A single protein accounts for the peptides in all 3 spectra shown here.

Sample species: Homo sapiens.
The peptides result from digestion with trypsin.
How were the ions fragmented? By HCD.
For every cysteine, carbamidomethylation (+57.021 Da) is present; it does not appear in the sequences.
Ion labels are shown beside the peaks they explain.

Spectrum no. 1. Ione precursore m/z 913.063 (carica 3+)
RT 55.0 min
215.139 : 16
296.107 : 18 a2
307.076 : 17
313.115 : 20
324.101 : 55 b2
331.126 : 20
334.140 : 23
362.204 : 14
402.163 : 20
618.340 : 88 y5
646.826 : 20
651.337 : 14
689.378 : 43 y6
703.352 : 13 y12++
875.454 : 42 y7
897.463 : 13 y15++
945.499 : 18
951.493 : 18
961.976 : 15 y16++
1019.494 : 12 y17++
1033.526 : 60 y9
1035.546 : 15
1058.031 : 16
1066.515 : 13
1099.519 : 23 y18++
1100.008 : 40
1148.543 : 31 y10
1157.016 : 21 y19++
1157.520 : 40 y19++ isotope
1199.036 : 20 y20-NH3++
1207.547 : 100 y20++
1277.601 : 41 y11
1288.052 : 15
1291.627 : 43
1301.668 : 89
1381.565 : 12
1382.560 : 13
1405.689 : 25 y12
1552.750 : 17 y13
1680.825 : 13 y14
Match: YCTDCDEIQFKEDGTWAPMRSK
How sure: very strong, 99%
Runners-up: none

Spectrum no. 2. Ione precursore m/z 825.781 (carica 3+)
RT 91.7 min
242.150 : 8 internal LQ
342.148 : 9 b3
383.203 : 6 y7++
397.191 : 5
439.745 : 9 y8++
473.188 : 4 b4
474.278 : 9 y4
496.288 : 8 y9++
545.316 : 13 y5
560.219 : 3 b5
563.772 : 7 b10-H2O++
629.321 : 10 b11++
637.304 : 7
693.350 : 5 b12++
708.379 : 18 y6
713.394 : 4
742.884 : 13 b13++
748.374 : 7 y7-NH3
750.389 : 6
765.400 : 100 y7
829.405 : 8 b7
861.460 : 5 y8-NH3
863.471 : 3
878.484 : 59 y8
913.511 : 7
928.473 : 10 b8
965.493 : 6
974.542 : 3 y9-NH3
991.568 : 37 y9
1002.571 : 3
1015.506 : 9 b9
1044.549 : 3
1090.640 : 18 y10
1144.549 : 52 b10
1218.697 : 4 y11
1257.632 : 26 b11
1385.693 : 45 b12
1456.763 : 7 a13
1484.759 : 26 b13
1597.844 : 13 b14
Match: [-17.0265]-QMVMSLRVSELQVLLGYAGRNK
How sure: very strong, 99%
Runners-up: none

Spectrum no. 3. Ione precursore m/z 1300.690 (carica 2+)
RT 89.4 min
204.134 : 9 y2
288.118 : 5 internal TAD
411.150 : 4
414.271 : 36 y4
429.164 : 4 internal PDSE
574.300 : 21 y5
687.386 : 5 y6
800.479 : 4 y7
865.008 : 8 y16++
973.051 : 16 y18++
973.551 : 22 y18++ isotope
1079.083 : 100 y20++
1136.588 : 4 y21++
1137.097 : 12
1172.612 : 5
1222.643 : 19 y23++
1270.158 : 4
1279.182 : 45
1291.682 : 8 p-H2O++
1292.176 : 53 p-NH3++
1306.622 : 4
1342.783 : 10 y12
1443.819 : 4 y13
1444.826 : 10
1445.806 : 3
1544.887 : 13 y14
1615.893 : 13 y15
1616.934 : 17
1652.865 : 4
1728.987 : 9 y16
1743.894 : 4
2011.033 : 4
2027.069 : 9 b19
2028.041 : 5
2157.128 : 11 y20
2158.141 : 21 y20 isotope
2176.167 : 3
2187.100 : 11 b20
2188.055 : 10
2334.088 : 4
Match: [+43.0058]-LTADPDSEIATTSLRVSLLCPLGK
How sure: very strong, 99%
Runners-up: none

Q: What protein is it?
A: E3 SUMO-protein ligase PIAS1 (PIAS1, O75925).

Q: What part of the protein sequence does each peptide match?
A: QMVMSLRVSELQVLLGYAGRNK (9-30), LTADPDSEIATTSLRVSLLCPLGK (316-339), YCTDCDEIQFKEDGTWAPMRSK (398-419).

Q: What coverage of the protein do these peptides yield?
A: The sequence coverage is 68 of 651 residues, equal to 10%.